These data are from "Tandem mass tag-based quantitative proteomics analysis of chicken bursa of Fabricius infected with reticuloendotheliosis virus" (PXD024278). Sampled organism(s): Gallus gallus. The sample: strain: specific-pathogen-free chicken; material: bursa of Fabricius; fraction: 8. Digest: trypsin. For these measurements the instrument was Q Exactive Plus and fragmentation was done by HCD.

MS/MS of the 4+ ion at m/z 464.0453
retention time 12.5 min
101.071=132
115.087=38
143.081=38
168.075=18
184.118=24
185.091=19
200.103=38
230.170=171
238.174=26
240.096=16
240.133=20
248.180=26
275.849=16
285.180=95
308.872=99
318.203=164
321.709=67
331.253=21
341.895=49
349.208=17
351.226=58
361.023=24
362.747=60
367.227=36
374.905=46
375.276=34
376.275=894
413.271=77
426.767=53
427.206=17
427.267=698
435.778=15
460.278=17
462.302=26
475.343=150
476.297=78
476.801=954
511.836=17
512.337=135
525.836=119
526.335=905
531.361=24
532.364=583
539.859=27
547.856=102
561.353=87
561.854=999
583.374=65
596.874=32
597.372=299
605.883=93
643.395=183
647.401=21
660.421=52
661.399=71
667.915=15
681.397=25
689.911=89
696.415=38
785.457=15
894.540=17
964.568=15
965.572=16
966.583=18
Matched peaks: 376.275 (y1 +K(tmt)), 475.343 (y2 +V), 238.174 (y2++), 532.364 (y3 +G), 660.421 (y4 +Q), 367.227 (b1 +(tmt)-H), 184.118 (b1++), 362.747 (b2++ +K(tmt)), 427.267 (b3++ +E), 285.180 (b3+++), 476.801 (b4++ +V), 318.203 (b4+++), 526.335 (b5++ +V), 351.226 (b5+++), 561.854 (b6++ +A), 374.905 (b6+++), 597.372 (b7++ +A), 661.399 (b8++ +Q), 689.911 (b9++ +G), 460.278 (b9+++), 643.395 (y4-NH3), 681.397 (b9-NH3++), 115.087 (internal-AA-CO), 143.081 (internal-AA), 200.103 (internal-AQ), 101.071 (immonium Q), 230.170 (whole tag)
Candidate sequences:
* (tmt)-HK(tmt)EVVAAQGVK(tmt), 99%
Modifications: a TMT 6/10/11-plex tag on the N-terminus, a TMT 6/10/11-plex tag on K2 and a TMT 6/10/11-plex tag on K11; Calculated monoisotopic mass: 1852.1503 Da; Bond coverage: 10 of 10; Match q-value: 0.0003; From protein: Eukaryotic translation initiation factor 5B (EIF5B, A0A8V0YTY9); Position in protein: 939-949; Residues the ladder does not order: none